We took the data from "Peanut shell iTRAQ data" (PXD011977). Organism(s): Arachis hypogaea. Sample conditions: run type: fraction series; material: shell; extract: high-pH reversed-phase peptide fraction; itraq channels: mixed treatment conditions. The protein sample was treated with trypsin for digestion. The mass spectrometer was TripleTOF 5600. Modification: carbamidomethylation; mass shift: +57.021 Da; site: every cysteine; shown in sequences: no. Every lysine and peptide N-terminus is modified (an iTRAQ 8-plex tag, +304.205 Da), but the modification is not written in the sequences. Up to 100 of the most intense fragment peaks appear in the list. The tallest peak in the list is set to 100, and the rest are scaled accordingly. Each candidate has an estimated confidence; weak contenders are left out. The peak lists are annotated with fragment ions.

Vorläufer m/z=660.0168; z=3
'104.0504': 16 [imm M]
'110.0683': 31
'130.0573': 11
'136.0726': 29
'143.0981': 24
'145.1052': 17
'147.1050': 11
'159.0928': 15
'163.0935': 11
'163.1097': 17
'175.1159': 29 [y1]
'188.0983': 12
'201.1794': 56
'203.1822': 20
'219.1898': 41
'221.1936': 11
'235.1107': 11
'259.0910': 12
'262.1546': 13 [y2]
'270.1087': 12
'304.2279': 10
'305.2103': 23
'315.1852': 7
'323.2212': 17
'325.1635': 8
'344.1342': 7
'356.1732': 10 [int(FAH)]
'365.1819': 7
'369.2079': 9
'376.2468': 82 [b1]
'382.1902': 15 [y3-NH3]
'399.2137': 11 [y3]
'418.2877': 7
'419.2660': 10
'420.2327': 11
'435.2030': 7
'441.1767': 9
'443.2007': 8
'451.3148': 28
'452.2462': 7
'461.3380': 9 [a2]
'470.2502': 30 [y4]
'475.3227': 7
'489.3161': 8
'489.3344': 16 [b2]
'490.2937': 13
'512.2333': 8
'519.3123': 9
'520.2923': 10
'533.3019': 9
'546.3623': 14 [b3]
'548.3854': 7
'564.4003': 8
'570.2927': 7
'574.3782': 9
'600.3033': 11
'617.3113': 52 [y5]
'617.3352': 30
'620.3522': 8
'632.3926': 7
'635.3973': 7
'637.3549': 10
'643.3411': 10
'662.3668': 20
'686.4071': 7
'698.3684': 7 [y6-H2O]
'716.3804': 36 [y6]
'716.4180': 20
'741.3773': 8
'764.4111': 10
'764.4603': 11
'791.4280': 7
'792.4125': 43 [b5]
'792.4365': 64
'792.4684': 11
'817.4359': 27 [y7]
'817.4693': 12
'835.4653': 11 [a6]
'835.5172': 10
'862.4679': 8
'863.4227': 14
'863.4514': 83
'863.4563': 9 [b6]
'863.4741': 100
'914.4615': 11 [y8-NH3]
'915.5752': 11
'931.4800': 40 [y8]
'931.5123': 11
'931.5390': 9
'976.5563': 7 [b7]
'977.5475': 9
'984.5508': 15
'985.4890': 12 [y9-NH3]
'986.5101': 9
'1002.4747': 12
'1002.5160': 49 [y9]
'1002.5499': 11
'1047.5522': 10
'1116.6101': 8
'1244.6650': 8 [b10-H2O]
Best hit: ALGDMAIANTVFAHSR
Match confidence: 99%
Elemental formula: C79[13C]7H140N25[15N]O25S | Calculated monoisotopic mass: 1977.0409 Da | Matched intensity: 32% | Cleavages seen: 14 of 15 | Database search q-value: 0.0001 | Stretches of unproven order: D4-M5